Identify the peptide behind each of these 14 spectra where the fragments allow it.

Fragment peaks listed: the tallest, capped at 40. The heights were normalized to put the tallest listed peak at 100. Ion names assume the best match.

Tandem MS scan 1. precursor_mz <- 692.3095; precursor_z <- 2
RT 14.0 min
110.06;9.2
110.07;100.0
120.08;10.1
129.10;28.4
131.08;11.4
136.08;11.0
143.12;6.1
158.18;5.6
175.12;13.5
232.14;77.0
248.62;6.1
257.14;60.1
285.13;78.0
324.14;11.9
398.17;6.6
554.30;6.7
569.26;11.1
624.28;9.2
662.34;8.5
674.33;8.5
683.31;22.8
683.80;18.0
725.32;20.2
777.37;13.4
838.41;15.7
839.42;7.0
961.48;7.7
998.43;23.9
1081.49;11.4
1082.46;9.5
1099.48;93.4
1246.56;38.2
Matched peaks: 175.12 is y1 +R, 232.14 is y2 +G, 624.28 is y5 +YNN[Deamidated], 725.32 is y6 +T, 838.41 is y7 +L, 998.43 is y8 +C[Carbamidomethyl], 1099.48 is y9 +T, 1246.56 is y10 +F, 285.13 is b2 +HF, 1081.49 is y9-H2O, 1082.46 is y9-NH3, 257.14 is a2, 683.31 is prec-H2O 2+, 683.80 is prec-NH3 2+, 110.07 is Imm-H, 120.08 is Imm-F, 136.08 is Imm-Y
Candidate sequences: {"HFTC[Carbamidomethyl]LTYNN[Deamidated]GR": 0.98}
Mass error: +0.5 ppm | Intensity explained: 81% | Source protein: DNA-directed RNA polymerase I subunit RPA49 (POLR1E, Q9GZS1) | Neutral mass: 1382.604 Da

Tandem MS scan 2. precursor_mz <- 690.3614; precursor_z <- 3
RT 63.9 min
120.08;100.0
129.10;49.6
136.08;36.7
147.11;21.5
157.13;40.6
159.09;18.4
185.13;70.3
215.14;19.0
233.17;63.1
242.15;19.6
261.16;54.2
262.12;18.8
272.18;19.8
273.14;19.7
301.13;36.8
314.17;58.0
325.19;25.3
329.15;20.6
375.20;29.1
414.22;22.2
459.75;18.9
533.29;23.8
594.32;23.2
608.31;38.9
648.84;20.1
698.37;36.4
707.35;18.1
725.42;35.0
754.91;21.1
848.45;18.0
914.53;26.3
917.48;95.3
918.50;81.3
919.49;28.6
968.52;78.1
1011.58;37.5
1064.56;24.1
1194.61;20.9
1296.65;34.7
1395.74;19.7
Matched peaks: 147.11 is y1 +K, 725.42 is y7, 968.52 is y9 +N[Deamidated]Q, 1296.65 is y12 +DNV, 648.84 is y12 2+, 1395.74 is y13 +V, 698.37 is y13 2+, 754.91 is y14 2+ +I, 261.16 is b2 +LF, 375.20 is b3 +N, 129.10 is y1-H2O, 233.17 is a2, 329.15 is VDN internal, 414.22 is NWI internal, 120.08 is Imm-F, 159.09 is Imm-W
Candidate sequences: {"LFNWIVDNVN[Deamidated]QALHSAVK": 0.70, "LFNWIVDNVNQ[Deamidated]ALHSAVK": 0.15}
The peaks do not settle the modification site.
Source protein: Unconventional myosin-Va (MYO5A, Q9Y4I1) | Neutral mass: 2068.062 Da

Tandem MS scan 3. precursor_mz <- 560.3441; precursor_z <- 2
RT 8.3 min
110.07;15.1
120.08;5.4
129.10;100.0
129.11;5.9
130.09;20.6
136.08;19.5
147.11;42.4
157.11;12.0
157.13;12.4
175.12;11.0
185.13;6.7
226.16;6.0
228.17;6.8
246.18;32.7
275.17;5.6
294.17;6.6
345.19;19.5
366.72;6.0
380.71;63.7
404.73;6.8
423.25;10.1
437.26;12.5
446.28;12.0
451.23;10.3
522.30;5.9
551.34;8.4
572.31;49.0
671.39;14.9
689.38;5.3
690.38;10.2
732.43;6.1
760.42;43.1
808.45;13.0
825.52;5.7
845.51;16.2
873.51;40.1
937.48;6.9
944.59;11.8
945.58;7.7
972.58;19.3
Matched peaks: 147.11 is y1 +K, 246.18 is y2 +V, 825.52 is y8, 294.17 is b2 +RH, 689.38 is b6, 345.19 is b6 2+, 760.42 is b7 +A, 380.71 is b7 2+, 873.51 is b8 +I, 437.26 is b8 2+, 972.58 is b9 +V, 129.10 is y1-H2O, 130.09 is y1-NH3, 228.17 is y2-H2O, 129.11 is a1, 732.43 is a7, 845.51 is a8, 551.34 is prec-NH3 2+, 157.13 is AL-CO internal, 185.13 is AL internal, 110.07 is Imm-H
Candidate sequences: {"RHPALNAIVK as its M+1 isotope": 0.99}
Intensity explained: 69% | Source protein: G patch domain-containing protein 2-like (GPATCH2L, Q9NWQ4) | Neutral mass: 1118.674 Da (M+1 peak)

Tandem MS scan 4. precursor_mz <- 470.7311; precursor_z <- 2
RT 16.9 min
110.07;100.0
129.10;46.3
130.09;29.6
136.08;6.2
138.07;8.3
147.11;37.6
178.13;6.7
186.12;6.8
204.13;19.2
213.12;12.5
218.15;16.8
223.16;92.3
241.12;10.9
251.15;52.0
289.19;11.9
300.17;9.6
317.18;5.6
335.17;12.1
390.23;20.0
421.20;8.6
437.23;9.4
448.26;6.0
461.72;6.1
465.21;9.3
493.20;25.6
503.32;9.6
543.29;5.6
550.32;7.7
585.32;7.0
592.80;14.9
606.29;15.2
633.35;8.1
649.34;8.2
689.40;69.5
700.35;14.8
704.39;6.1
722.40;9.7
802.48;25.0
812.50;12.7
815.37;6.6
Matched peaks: 147.11 is y1 +K, 204.13 is y2 +G, 335.17 is y3 +M, 448.26 is y4 +L, 585.32 is y5 +H, 700.35 is y6 +D, 815.37 is y7 +D, 241.12 is b2 +[Delta:H(2)C(2)]-VD, 493.20 is b4 +DH, 606.29 is b5 +L, 129.10 is y1-H2O, 130.09 is y1-NH3, 186.12 is y2-H2O, 213.12 is a2, 465.21 is a4, 110.07 is Imm-H
Candidate sequences: {"[Delta:H(2)C(2)]-VDDHLMGK": 0.90}
Mass error: -0.8 ppm | Intensity explained: 46% | Source protein: Luc7-like protein 3 (LUC7L3, O95232) | Neutral mass: 939.448 Da

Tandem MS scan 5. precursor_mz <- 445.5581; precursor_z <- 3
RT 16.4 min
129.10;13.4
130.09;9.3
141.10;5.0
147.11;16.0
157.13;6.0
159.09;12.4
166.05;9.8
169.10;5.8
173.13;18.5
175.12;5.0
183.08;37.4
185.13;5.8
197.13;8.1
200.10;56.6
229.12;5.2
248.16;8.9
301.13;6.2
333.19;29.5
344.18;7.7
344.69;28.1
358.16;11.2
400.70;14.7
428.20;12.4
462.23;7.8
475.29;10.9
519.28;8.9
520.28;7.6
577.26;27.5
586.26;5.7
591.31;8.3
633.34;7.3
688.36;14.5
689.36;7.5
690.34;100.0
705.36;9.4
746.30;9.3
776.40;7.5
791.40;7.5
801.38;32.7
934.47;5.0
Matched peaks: 147.11 is y1 +K, 248.16 is y2 +T, 475.29 is y4 +NL, 934.47 is y8, 586.26 is b5, 746.30 is b6 +C[Carbamidomethyl], 129.10 is y1-H2O, 130.09 is y1-NH3
Candidate sequences: {"VYHADC[Carbamidomethyl]LNLTK as its M+1 isotope": 0.90}
Intensity explained: 13% | Source protein: Histone-lysine N-methyltransferase, H3 lysine-36 specific (NSD1, Q96L73) | Neutral mass: 1333.652 Da (M+1 peak)

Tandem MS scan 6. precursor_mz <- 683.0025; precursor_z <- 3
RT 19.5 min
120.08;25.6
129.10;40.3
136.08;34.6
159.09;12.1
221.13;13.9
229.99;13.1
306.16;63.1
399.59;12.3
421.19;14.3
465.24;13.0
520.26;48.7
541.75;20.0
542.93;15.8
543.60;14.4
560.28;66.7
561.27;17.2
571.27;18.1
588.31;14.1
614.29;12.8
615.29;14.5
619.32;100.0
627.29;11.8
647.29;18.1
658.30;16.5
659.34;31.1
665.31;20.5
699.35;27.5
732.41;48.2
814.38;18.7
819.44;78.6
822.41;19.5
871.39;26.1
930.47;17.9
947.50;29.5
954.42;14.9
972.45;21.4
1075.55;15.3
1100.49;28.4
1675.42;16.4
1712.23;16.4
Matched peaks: 306.16 is y2 +MR, 421.19 is y3 +D, 520.26 is y4 +V, 619.32 is y5 +V, 732.41 is y6 +I, 819.44 is y7 +S, 947.50 is y8 +Q, 1075.55 is y9 +Q, 571.27 is b6, 699.35 is b7 +Q, 814.38 is b8 +N[Deamidated], 871.39 is b9 +G, 972.45 is b10 +T, 1100.49 is b11 +Q, 658.30 is b13 2+ +QS, 930.47 is y8-NH3, 465.24 is y8-H2O 2+, 120.08 is b3-H2O 2+, 954.42 is b10-H2O, 541.75 is b11-H2O 2+
Candidate sequences: {"KAGGQEQN[Deamidated]GTQQSIVVDMR": 0.98}
Mass error: +2.8 ppm | Intensity explained: 61% | Source protein: DNA repair endonuclease XPF (ERCC4, Q92889) | Neutral mass: 2045.986 Da

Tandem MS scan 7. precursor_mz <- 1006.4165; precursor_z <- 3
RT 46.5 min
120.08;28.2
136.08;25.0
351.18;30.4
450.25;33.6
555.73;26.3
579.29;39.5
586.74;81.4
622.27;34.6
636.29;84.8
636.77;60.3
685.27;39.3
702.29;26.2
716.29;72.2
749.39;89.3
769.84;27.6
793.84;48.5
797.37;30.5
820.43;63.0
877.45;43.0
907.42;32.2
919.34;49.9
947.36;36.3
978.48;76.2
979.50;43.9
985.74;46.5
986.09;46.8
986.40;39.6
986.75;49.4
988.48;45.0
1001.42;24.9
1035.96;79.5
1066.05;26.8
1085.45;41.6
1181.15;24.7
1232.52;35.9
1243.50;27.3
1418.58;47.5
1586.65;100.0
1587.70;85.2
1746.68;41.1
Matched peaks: 797.37 is y6, 1085.45 is y8 +C[Carbamidomethyl]Q, 1232.52 is y9 +F, 1418.58 is y11 +GE, 1586.65 is y13 +PA, 793.84 is y13 2+, 1746.68 is y14 +C[Carbamidomethyl], 1035.96 is y17 2+ +PQV, 947.36 is b7, 586.74 is b9 2+ +PQ, 716.29 is b11 2+ +VC[Carbamidomethyl], 907.42 is y7-H2O, 120.08 is Imm-F
Candidate sequences: {"MLM[Oxidation]FE[Dehydrated]C[Carbamidomethyl]HPQVC[Carbamidomethyl]PAGEFC[Carbamidomethyl]QNQC[Carbamidomethyl]FTK": 0.25, "M[Oxidation]LMFE[Dehydrated]C[Carbamidomethyl]HPQVC[Carbamidomethyl]PAGEFC[Carbamidomethyl]QNQC[Carbamidomethyl]FTK": 0.10}
The peaks do not settle the modification site.
Neutral mass: 3016.228 Da

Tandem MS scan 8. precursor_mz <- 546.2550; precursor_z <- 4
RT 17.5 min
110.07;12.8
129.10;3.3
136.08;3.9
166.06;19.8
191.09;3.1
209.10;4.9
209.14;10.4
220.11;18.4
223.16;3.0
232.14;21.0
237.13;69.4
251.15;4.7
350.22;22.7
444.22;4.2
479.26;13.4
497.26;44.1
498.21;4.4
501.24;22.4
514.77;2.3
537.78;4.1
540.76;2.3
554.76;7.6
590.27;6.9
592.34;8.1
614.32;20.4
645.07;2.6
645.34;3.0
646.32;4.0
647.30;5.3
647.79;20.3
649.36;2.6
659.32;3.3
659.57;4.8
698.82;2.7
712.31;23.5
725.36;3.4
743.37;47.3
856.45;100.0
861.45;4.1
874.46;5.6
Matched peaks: 646.32 is y7, 209.10 is b2 +HA, 498.21 is b8 2+, 554.76 is b9 2+ +L, 590.27 is b10 2+ +A, 647.79 is b11 2+ +D, 712.31 is b12 2+ +E, 129.10 is y1-H2O, 110.07 is Imm-H
Candidate sequences: {"HAEQERDELADEIT[Dehydrated]NSASGK": 0.15, "HAEQERDELADEITNS[Dehydrated]ASGK": 0.10, "HAEQERDELADEITNSAS[Dehydrated]GK": 0.10}
The peaks do not settle the modification site.
Neutral mass: 2180.991 Da

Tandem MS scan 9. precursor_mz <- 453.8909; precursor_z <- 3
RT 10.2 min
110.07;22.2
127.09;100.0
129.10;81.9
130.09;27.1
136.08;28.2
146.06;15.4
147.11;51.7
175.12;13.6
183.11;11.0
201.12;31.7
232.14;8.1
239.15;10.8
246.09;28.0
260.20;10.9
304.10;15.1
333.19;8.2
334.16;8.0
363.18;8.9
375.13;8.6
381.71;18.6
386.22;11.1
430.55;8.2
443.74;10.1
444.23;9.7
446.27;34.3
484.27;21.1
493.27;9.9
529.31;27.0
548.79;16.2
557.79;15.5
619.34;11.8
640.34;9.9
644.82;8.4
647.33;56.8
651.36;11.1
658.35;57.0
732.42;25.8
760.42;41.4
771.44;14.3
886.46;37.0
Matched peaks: 147.11 is y1 +K, 529.31 is y4 +ERP, 658.35 is y5 +E, 771.44 is y6 +I, 386.22 is y6 2+, 886.46 is y7 +D, 443.74 is y7 2+, 493.27 is y8 2+ +V, 557.79 is y9 2+ +E, 246.09 is b2 +[Carbamyl]-AM, 375.13 is b3 +E, 129.10 is y1-H2O, 130.09 is y1-NH3, 640.34 is y5-H2O, 484.27 is y8-H2O 2+, 548.79 is y9-H2O 2+
Candidate sequences: {"[Carbamyl]-AMEVDIEERPK": 0.75}
Neutral mass: 1358.651 Da

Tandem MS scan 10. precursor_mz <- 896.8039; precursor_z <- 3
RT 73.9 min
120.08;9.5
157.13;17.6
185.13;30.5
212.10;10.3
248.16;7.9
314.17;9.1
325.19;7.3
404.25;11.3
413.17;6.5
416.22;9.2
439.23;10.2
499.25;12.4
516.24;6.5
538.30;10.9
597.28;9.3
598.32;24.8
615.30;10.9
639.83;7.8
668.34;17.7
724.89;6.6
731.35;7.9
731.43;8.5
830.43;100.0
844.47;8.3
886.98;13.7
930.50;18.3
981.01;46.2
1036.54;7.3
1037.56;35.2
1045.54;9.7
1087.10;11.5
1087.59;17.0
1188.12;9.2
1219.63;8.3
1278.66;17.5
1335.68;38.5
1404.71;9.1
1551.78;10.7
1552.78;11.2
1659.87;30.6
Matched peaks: 416.22 is y4, 731.35 is y6 +WE, 1278.66 is y11, 639.83 is y11 2+, 1335.68 is y12 +G, 668.34 is y12 2+, 724.89 is y13 2+ +I, 1659.87 is y15 +PN, 830.43 is y15 2+, 886.98 is y16 2+ +L, 930.50 is y17 2+ +S, 981.01 is y18 2+ +T, 1037.56 is y19 2+ +I, 1087.10 is y20 2+ +V, 1188.12 is y22 2+ +N[Deamidated]S, 185.13 is b2 +IA, 314.17 is b3 +E, 516.24 is b5 +N[Deamidated]S, 615.30 is b6 +V, 597.28 is b6-H2O, 157.13 is a2, 212.10 is PN internal, 325.19 is LPN internal
Candidate sequences: {"IAEN[Deamidated]SVITSLPNIGPSLHLWEGSPR": 0.95}
Mass error: -0.7 ppm | Intensity explained: 72% | Source protein: Isoform B of Protein SON (SON, P18583-3) | Neutral mass: 2687.390 Da

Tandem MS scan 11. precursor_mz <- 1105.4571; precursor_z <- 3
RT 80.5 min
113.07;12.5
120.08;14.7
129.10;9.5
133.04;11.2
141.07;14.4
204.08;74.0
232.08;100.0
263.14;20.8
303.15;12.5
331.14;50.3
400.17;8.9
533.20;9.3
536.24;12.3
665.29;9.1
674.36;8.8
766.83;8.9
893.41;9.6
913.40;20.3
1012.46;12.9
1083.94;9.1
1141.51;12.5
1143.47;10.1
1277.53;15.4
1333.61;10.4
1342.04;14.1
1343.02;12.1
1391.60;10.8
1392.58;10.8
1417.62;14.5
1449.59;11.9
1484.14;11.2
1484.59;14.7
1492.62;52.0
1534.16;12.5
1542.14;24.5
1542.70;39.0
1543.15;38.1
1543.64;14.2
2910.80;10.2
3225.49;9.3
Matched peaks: 536.24 is y4, 665.29 is y5 +E, 913.40 is y7 +FT, 1012.46 is y8 +V, 1141.51 is y9 +E, 1417.62 is y11 +FE, 1277.53 is y19 2+, 1342.04 is y20 2+ +E, 1391.60 is y21 2+ +V, 1492.62 is y23 2+ +SD, 1542.14 is y24 2+ +V, 232.08 is b2 +C[Carbamidomethyl]A, 331.14 is b3 +V, 533.20 is b5 +SD, 400.17 is b4-H2O, 133.04 is a1, 204.08 is a2, 303.15 is a3, 120.08 is Imm-F
Candidate sequences: {"C[Carbamidomethyl]AVSDVEMQEH[Carbamidomethyl]YDEFFEEVFTEMEEK": 0.10, "C[Carbamidomethyl]AVSDVEMQEHYDE[Carbamidomethyl]FFEEVFTEMEEK": 0.10, "C[Carbamidomethyl]AVSDVEMQEHYD[Carbamidomethyl]EFFEEVFTEMEEK": 0.05, "C[Carbamidomethyl]AVSDVEMQE[Carbamidomethyl]HYDEFFEEVFTEMEEK": 0.05}
The peaks do not settle the modification site.
Neutral mass: 3313.349 Da

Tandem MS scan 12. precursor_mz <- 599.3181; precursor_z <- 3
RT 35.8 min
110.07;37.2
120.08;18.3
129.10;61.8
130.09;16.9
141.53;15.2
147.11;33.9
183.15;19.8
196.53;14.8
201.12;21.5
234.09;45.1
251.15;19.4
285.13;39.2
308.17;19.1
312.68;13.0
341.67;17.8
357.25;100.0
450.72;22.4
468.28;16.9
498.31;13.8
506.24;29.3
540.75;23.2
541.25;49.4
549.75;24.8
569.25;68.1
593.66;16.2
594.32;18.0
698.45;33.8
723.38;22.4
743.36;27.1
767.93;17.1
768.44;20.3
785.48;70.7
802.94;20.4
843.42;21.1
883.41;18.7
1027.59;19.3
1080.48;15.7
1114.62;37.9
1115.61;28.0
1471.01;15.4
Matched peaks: 147.11 is y1 +K, 357.25 is y3 +PI, 698.45 is y6 +VLE, 785.48 is y7 +S, 1027.59 is y10 +GGQ, 1114.62 is y11 +S, 767.93 is y15 2+, 569.25 is b5, 285.13 is b5 2+, 341.67 is b6 2+ +I, 883.41 is b9 +SGG, 506.24 is b10 2+ +Q, 549.75 is b11 2+ +S, 129.10 is y1-H2O, 130.09 is y1-NH3, 468.28 is y4-H2O, 768.44 is y7-NH3, 802.94 is y16-NH3 2+, 1080.48 is b11-H2O, 540.75 is b11-H2O 2+, 234.09 is a2, 541.25 is a5, 201.12 is IS internal, 251.15 is LH internal, 308.17 is GLH internal, 110.07 is Imm-H
Candidate sequences: {"[Carbamyl]-MSGLHISGGQSVLEPIK": 0.85}
Mass error: +1.5 ppm | Intensity explained: 77% | Source protein: Zinc finger protein 638 (ZNF638, Q14966) | Neutral mass: 1794.932 Da

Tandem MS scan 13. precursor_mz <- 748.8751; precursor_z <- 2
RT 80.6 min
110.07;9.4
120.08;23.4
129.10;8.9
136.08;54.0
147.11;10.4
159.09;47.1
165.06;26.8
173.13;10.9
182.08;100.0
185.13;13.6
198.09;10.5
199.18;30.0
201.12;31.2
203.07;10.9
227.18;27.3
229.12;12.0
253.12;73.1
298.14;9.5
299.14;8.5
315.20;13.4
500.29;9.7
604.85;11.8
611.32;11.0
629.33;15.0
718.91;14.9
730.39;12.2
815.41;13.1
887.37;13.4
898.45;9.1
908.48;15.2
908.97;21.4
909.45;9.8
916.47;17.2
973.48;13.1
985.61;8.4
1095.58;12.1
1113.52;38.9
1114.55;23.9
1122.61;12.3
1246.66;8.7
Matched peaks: 182.08 is y1 +Y, 253.12 is y2 +A, 227.18 is b2 +LL, 500.29 is b4 +WS, 629.33 is b5 +E, 815.41 is b6 +W, 916.47 is b7 +T, 973.48 is b8 +G, 611.32 is b5-H2O, 898.45 is b7-H2O, 1113.52 is b10-H2O, 199.18 is a2, 173.13 is SL-CO internal, 185.13 is LA internal, 201.12 is SL internal, 136.08 is Imm-Y, 159.09 is Imm-W
Candidate sequences: {"LLWSEWTGASLAY": 0.99}
Mass error: +0.6 ppm | Intensity explained: 63% | Source protein: Guanine nucleotide-binding protein-like 3 (GNL3, Q9BVP2) | Neutral mass: 1495.736 Da

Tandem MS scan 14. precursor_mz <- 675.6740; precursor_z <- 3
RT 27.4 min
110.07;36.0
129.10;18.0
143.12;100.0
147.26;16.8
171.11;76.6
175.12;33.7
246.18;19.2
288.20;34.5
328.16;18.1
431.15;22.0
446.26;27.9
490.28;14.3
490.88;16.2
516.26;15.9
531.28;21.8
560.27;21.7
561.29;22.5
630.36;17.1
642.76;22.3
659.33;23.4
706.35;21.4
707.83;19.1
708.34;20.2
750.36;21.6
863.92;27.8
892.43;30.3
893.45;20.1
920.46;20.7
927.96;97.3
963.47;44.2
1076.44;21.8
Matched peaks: 246.18 is y2 +VK, 446.26 is y4 +AE, 561.29 is y5 +N[Deamidated], 707.83 is y12 2+, 863.92 is y15 2+ +AQI, 892.43 is y16 2+ +G, 927.96 is y17 2+ +A, 963.47 is y18 2+ +A, 171.11 is b2 +VA, 129.10 is y1-H2O, 143.12 is a2, 328.16 is AGAQ internal, 110.07 is Imm-H, 708.34 is y12 2+ isotope
Candidate sequences: {"VAAGAQIHQSLLC[Carbamidomethyl]DN[Deamidated]AEVK": 0.90}
Mass error: +0.2 ppm | Intensity explained: 60% | Source protein: Translation initiation factor eIF2B subunit epsilon (EIF2B5, Q13144) | Neutral mass: 2024.000 Da

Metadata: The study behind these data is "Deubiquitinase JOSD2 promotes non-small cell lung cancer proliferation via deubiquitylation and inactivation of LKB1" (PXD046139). Sample from Homo sapiens. The study asks how the deubiquitinase JOSD2 promotes non-small cell lung cancer growth, and it identifies LKB1 as a substrate whose kinase activity JOSD2 suppresses. Peptides were produced with trypsin as the protease. Spectra were acquired by HCD fragmentation; the instrument was Q Exactive Plus.